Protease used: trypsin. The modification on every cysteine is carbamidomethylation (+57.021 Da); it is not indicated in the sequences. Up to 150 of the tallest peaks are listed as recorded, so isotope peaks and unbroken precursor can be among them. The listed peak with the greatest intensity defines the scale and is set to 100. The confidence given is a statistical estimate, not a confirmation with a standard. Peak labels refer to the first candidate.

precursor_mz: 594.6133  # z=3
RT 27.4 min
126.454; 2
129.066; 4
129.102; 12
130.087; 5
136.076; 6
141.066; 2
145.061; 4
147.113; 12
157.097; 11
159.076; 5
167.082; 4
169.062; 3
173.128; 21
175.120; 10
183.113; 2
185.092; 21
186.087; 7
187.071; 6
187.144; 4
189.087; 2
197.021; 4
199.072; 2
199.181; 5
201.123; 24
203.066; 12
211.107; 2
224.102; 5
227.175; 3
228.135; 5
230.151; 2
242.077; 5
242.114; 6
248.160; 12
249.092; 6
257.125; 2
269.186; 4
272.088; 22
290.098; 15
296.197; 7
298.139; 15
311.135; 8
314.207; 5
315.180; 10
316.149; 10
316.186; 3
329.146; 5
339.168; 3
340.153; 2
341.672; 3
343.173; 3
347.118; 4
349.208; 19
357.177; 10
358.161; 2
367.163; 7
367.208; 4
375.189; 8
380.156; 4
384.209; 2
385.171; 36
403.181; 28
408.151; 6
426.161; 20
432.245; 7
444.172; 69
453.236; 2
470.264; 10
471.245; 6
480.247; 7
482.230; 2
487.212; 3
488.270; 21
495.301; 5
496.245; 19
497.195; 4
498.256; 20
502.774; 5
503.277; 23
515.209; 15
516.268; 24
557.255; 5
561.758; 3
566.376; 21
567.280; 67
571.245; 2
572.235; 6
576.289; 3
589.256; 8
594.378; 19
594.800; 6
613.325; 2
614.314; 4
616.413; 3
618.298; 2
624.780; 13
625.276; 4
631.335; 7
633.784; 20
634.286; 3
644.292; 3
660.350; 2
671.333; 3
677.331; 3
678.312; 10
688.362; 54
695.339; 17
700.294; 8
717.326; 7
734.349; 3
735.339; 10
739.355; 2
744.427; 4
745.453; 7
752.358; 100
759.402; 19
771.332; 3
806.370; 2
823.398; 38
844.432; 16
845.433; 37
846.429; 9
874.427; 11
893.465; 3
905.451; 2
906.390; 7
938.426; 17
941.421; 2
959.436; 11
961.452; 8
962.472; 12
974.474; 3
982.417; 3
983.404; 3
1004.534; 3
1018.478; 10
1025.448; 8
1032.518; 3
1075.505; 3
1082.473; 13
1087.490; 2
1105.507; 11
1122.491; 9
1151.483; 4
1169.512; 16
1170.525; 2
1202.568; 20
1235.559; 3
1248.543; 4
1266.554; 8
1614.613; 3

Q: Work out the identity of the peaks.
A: y1 +K at 147.113 | y2 +T at 248.160 | y3 +T at 349.208 | y4 +M[+15.9949] at 496.245 | y5 +A at 567.280 | y6 +Q at 695.339 | y7 +G at 752.358 | y8 +A at 823.398 | y9 +D at 938.426 | y10 +S at 1025.448 | y11 +G at 1082.473 | y12 +S at 1169.512 | y13 +P at 1266.554 | y13^2 at 633.784 | b2 +LS at 201.123 | b3 +D at 316.149 | b4 +S at 403.181 | b5 +L at 516.268 | b6 +P at 613.325 | b10 at 959.436 | b12 +AG at 1087.490 | y1-18 at 129.102 | y1-17 at 130.087 | y2-18 at 230.151 | y4-64 at 432.245 | y6-18 at 677.331 | y6-17 at 678.312 | y6-18^2 at 339.168 | y7-64 at 688.362 | y7-18 at 734.349 | y7-17 at 735.339 | y8-64 at 759.402 | y8-17 at 806.370 | y9-64 at 874.427 | y10-64 at 961.452 | y11-64 at 1018.478 | y12-64 at 1105.507 | y12-18 at 1151.483 | y13-64 at 1202.568 | y13-18 at 1248.543 | y13-18^2 at 624.780 | b2-18 at 183.113 | b3-18 at 298.139 | b4-18 at 385.171 | b5-18 at 498.256 | b8-18 at 739.355 | b10-18 at 941.421 | a2 at 173.128 | a4 at 375.189 | a5 at 488.270 | int(AG) at 129.066 | int(SG) at 145.061 | int(PS-28) at 157.097 | int(DA-28) at 159.076 | int(PS-18) at 167.082 | int(PS) at 185.092 | int(GQ) at 186.087 | int(DA) at 187.071 | int(SD) at 203.066 | int(PSG-18) at 224.102 | int(PSG) at 242.114 | int(M[+15.9949]T) at 249.092 | int(AGQ) at 257.125 | int(SDS-18) at 272.088 | int(SDS) at 290.098 | int(PSGS) at 329.146 | int(SGSD) at 347.118 | int(PSGSD) at 444.172 | int(PSGSDA) at 515.209 | y13-18^2 13C at 625.276 | y13^2 13C at 634.286 | y12 13C at 1170.525

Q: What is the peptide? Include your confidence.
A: LSDSLPSGSDAGQAM[+15.9949]TTK [0.99]